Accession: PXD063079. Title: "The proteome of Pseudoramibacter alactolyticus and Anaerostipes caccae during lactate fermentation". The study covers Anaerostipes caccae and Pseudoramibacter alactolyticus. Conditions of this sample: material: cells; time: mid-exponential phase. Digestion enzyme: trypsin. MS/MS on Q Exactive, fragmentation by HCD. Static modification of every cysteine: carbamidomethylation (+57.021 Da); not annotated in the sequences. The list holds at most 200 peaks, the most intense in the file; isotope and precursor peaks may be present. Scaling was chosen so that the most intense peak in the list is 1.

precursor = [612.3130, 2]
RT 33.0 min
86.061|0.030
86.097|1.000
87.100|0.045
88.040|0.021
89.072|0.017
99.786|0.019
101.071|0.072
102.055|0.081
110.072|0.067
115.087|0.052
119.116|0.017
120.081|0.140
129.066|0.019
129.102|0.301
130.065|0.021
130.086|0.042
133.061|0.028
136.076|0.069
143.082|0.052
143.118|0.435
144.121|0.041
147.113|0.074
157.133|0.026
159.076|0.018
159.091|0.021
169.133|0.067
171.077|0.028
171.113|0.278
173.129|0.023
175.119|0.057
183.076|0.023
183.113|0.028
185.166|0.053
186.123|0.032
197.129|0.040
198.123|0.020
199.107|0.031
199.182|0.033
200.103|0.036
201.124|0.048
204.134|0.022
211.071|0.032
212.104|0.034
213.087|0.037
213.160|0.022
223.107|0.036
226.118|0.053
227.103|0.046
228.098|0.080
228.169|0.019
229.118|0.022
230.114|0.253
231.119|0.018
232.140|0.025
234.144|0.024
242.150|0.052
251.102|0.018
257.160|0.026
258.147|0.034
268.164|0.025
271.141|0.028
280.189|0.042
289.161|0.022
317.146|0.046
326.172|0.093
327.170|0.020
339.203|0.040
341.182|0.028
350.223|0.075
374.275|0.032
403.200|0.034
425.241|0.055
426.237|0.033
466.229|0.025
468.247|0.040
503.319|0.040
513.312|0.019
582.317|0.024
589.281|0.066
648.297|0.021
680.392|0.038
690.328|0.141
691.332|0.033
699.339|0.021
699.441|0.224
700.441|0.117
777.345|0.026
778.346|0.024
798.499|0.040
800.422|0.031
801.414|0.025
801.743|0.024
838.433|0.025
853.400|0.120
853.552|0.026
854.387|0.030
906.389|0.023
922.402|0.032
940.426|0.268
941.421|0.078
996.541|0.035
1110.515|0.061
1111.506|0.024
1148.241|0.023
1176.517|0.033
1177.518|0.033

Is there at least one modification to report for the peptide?
No, nothing to report.

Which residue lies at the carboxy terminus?
Arginine, R.

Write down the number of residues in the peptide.
The peptide is 10 residues long.

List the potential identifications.
LGISYTWNNR
Certainty: 99%
Other contenders: none

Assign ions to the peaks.
y1 175.119; y2 289.161; y3 403.200; y4 589.281; y5 690.328; y6 853.400; y7 940.426; y9 1110.515; b2 171.113; y7-H2O 922.402; a2 143.118; internal-IS-CO 173.129; internal-IS-H2O 183.113; internal-IS 201.124; internal-SY-CO 223.107; internal-SY 251.102; internal-GIS 258.147; imm(L/I) 86.097; imm(Y) 136.076; imm(W) 159.091; imm(L/I) isotope 87.100; a2 isotope 144.121; y5 isotope 691.332

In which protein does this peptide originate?
N-acetylmuramoyl-L-alanine amidase (ANACAC_01230, B0MCD8, Anaerostipes caccae), residues 138 to 147.